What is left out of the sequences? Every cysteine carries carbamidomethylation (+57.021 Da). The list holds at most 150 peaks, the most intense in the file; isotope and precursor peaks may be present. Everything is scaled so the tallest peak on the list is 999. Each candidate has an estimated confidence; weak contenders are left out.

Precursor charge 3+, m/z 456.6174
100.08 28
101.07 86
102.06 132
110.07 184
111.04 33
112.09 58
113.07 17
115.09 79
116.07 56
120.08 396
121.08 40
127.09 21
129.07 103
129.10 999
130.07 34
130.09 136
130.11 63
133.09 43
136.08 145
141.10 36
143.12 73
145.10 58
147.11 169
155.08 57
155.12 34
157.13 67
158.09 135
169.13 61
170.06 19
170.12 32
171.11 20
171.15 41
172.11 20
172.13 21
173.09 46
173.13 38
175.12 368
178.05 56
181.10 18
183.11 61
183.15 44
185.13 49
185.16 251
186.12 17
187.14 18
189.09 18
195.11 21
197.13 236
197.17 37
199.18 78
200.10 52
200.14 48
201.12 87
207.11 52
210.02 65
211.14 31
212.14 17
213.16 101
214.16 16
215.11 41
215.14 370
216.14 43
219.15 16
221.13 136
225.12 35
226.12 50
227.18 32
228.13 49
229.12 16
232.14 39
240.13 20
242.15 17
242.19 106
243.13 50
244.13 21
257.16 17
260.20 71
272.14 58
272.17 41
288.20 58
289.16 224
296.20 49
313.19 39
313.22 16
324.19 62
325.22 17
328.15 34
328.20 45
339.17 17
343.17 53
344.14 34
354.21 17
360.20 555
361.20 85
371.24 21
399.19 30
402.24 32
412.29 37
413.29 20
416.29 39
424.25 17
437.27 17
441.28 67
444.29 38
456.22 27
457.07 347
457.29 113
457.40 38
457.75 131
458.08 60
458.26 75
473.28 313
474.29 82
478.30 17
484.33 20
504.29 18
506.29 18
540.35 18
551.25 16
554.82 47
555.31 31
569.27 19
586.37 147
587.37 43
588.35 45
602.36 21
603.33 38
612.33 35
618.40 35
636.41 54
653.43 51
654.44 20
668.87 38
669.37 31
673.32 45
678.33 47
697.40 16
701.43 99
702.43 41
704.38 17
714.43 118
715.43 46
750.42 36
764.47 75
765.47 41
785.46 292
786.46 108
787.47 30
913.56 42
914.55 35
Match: EIVLKAQILAGGR
Certainty: 0.99
Also possible: n/a
Modifications: none
Chemical formula: C61H110N18O17
Calculated monoisotopic mass: 1366.8296 Da
Precursor error: +0.5 ppm
Explained intensity: 37%
Backbone bonds with an ion: 10 of 12
Protein's organism: Homo sapiens
Order not shown by the fragments: E1-I2, V3-L4
Ion assignments:
360.20	y4
215.14	a2
175.12	y1
473.28	y5
785.46	y8
289.16	y3
586.37	y6
158.09	y1-NH3
102.06	a1
714.43	y7
786.46	y8 13C
101.07	Imm-Q
361.20	y4 13C
474.29	y5 13C
764.47	b7-H2O
441.28	int(LKAQ)
324.19	b3-H2O
112.09	Imm-R-NH3
272.14	y3-NH3
636.41	b6-H2O
343.17	y4-NH3
243.13	b2
715.43	y7 13C
328.20	int(KAQ)
587.37	y6 13C
216.14	a2 13C
913.56	y9
215.11	y2-NH3
765.47	b7-H2O 13C
232.14	y2
313.19	int(AQI)
412.29	int(VLKA)
914.55	y9 13C
225.12	b2-H2O
787.47	y8 13C2
540.35	b10²⁺
437.27	b4-H2O
242.15	int(LAG)
313.22	int(LKA)
697.40	y7-NH3

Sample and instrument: Species sampled: Homo sapiens. Sample details: material: peripheral blood mononuclear cells; treatment: inflammatory stimulation plus dexamethasone; extract: cytoplasmic proteins. Digested with trypsin. Note that fragmentation was by HCD.